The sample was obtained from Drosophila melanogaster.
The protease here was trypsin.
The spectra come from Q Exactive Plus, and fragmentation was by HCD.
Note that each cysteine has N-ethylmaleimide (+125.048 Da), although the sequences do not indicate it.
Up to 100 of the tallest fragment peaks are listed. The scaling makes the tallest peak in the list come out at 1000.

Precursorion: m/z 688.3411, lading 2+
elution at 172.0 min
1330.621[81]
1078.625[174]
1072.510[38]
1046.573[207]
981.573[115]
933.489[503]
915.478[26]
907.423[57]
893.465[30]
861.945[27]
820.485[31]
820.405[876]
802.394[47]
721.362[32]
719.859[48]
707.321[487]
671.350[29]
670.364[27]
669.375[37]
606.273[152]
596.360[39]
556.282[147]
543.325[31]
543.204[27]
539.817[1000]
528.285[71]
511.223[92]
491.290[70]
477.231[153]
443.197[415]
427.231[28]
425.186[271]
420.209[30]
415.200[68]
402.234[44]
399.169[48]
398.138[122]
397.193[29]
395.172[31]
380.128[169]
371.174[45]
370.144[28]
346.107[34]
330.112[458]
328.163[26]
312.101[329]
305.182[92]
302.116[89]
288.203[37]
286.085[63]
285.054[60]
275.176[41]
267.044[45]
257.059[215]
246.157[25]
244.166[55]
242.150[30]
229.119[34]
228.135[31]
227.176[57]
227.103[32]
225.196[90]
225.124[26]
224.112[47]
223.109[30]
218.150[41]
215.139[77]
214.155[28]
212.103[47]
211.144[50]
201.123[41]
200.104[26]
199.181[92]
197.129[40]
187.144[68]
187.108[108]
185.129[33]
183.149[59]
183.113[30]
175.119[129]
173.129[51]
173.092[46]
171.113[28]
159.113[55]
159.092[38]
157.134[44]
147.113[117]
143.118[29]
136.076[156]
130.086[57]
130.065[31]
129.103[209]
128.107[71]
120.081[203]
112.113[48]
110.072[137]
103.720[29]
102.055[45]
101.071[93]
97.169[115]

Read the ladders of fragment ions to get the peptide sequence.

Precursor record: m/z 688.3411 | charge 2+ | neutral mass 1374.668 Da.

y series, read from the C-terminus, starting from water plus a proton (19.018):
y1 147.113: +128.095 = K
y2 218.150: +71.037 = A
y3 305.182: +87.032 = S
y4 420.209: +115.027 = D
y5 477.231: +57.022 = G
y6 606.273: +129.042 = E
y7 707.321: +101.048 = T
y8 820.405: +113.084 = L/I
y9 933.489: +113.084 = L/I
y10 1046.573: +113.084 = L/I
Step from the last y ion to MH+: 329.10 = a gap, perhaps C(+125.05) + T

b ladder, read from the N-terminal end, beginning with a proton (1.007):
b2 330.112: +329.105 = a gap, perhaps C(+125.05) + T
b3 443.197: +113.085 = L/I
b4 556.282: +113.085 = L/I

Putting the steps together: (329.105 Da)LLLTEGDSAK. This is not a full sequence. Each L may be isoleucine.

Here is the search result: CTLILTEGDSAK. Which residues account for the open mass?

329.105 = C(nem)T (calculated 329.105)
The peptide's calculated mass is 1374.670 Da.

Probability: 0.99
Peaks accounted for:
- 147.113: y1
- 218.150: y2
- 305.182: y3
- 420.209: y4
- 477.231: y5
- 606.273: y6
- 707.321: y7
- 820.405: y8
- 933.489: y9
- 1046.573: y10
- 330.112: b2
- 443.197: b3
- 556.282: b4
- 129.103: y1-H2O
- 130.086: y1-NH3
- 201.123: y2-NH3
- 802.394: y8-H2O
- 915.478: y9-H2O
- 312.101: b2-H2O
- 425.186: b3-H2O
- 302.116: a2
- 415.200: a3
- 528.285: a4
- 187.144: internal-TL-CO
- 197.129: internal-TL-H2O
- 199.181: internal-LI-CO
- 215.139: internal-TL
- 227.176: internal-LI
- 102.055: E immonium